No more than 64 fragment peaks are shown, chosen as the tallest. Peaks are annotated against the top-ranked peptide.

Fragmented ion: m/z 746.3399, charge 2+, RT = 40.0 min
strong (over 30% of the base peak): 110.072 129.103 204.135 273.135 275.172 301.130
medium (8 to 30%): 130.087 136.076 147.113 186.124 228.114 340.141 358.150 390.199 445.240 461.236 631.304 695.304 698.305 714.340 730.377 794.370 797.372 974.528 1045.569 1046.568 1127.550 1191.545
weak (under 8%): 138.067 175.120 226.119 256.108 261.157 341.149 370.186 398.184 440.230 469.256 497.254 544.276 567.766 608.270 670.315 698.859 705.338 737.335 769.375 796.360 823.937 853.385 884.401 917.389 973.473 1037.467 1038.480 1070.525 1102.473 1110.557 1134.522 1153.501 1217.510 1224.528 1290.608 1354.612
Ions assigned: Imm-H at 110.072; y1-H2O at 129.103; y1-NH3 at 130.087; Imm-Y at 136.076; y1 at 147.113; y2-H2O at 186.124; y2 at 204.135; a2 at 273.135; y3 at 275.172; b2 at 301.130; b3-H2O at 340.141; b3 at 358.150; y4 at 390.199; int GPGW at 398.184; int PGWV at 440.230; y5 at 461.236; y6-CH4SO at 544.276; y11^2+ at 567.766; y6 at 608.270; y7-CH4SO at 631.304; y7 at 695.304; b6 at 698.305; parent-CH4SO^2+ at 714.340; y8-CH4SO at 730.377; parent-H2O^2+ at 737.335; a7 at 769.375; y8 at 794.370; b7 at 797.372; b8 at 884.401; y10-CH4SO at 973.473; y10 at 1037.467; b10-CH4SO at 1038.480; y11-CH4SO at 1070.525; b10 at 1102.473; y12-CH4SO at 1127.550; y11 at 1134.522; b11-CH4SO at 1153.501; y12 at 1191.545; b11 at 1217.510; y13-CH4SO at 1290.608; y13 at 1354.612
Interpretation: HYGPGWVSM(ox)AN(deam)AGK [99%]
Modified residues: oxidation on M9 and deamidation on N11
Molecular formula: C66H94N18O20S
Calculated monoisotopic mass: 1490.6612 Da
Precursor error: +2.7 ppm
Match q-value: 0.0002
From protein: Peptidyl-prolyl cis-trans isomerase B (PPIB, P23284)
Species: Homo sapiens
Residues the ladder does not order: G5-W6

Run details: Species of origin: Homo sapiens. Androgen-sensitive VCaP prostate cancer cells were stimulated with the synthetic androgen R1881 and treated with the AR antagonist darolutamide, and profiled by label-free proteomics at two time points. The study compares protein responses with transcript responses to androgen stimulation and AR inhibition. Experimental condition: strain: VCaP; material: prostate cancer cell line. Peptides were generated by digestion with trypsin. Peptides were fragmented with HCD and the spectra were recorded on Q Exactive Plus.